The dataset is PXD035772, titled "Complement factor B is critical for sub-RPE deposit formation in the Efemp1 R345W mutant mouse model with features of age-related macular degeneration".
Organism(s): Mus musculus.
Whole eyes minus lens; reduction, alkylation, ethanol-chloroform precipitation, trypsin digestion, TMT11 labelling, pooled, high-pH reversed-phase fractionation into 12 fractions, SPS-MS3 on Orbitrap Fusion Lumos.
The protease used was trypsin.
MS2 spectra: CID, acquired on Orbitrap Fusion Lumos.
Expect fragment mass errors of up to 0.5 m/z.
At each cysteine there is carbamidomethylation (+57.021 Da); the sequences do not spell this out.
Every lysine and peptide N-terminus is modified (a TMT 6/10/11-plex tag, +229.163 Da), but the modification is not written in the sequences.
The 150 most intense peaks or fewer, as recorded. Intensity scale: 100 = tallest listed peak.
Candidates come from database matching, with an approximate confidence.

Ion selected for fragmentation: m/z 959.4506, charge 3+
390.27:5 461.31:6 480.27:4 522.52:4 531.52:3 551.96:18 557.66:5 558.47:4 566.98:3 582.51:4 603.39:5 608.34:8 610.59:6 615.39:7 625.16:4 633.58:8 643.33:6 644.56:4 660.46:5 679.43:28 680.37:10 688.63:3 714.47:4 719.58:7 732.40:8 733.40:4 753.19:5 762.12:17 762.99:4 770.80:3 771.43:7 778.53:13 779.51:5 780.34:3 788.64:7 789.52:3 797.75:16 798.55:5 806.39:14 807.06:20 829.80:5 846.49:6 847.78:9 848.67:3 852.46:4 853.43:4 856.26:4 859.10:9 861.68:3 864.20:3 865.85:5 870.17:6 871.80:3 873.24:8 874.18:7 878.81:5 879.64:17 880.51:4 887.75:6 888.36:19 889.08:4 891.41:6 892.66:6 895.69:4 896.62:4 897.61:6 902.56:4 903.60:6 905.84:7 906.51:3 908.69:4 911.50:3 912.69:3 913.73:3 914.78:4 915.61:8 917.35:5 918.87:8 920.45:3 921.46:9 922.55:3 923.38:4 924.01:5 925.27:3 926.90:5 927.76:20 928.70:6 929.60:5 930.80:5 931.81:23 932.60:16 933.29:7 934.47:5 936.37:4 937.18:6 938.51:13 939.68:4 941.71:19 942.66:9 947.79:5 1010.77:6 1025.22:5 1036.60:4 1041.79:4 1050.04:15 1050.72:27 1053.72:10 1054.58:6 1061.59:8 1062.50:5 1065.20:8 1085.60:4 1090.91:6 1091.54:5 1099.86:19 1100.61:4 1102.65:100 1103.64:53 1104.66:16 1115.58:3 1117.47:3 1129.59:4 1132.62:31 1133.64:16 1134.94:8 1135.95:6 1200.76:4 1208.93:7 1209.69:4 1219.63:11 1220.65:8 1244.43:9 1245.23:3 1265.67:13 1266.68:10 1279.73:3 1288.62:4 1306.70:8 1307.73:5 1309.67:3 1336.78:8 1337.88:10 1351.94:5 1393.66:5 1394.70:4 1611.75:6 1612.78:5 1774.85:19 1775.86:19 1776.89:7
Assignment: TNSAENNTASSSM[Oxidation]AYPNLVAM[Oxidation]ASQR [confident]
Molecular formula: C113[13C]4H191N34[15N]O45S2 | Calculated mass: 2875.3279 Da | Explained intensity: 46% | Organism: Mus musculus | Measured neutral mass: 2875.330 Da
Ion assignments: 390.27: y3, 461.31: y4, 551.96: y10^2+, 603.39: b4, 608.34: y5, 679.43: y6, 680.37: y6 13C, 714.47: b5-H2O, 732.40: b5, 762.12: b13-H2O^2+, 778.53: y7, 779.51: y7 13C, 806.39: b14^2+, 846.49: b6, 888.36: b15^2+, 927.76: b16-H2O^2+, 1050.04: b18^2+, 1061.59: b8, 1062.50: b8 13C, 1099.86: b19^2+, 1102.65: y10, 1103.64: y10 13C, 1115.58: b9-NH3, 1132.62: b9, 1133.64: b9 13C, 1219.63: b10, 1220.65: b10 13C, 1244.43: b22^2+, 1265.67: y11, 1266.68: y11 13C, 1288.62: b11-H2O, 1306.70: b11, 1307.73: b11 13C, 1336.78: y12, 1393.66: b12, 1394.70: b12 13C, 1611.75: b14, 1612.78: b14 13C, 1774.85: b15, 1775.86: b15 13C